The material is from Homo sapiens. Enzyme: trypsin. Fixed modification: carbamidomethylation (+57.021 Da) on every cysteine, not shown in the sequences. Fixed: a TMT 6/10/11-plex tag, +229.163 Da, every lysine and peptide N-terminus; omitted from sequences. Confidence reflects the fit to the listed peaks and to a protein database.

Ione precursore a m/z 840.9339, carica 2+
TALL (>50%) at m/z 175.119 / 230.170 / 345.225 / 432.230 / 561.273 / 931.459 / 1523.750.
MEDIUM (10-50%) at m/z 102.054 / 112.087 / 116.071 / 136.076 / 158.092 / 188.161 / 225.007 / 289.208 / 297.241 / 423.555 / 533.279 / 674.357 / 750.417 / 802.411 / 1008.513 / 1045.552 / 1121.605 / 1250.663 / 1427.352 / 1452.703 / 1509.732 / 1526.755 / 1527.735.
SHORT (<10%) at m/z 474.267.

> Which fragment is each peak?
175.12 [y1], 345.23 [y3], 474.27 [y4], 750.42 [y6], 432.23 [b2], 561.27 [b3], 674.36 [b4], 802.41 [b5], 931.46 [b6], 158.09 [y1-NH3], 289.21 [a1], 533.28 [a3], 102.05 [immonium E], 112.09 [immonium R-NH3], 136.08 [immonium Y], 230.17 [cleaved tag]

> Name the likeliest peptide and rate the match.
  SDELQELYEGLR	99%

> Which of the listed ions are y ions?
y1, y3, y4 and y6.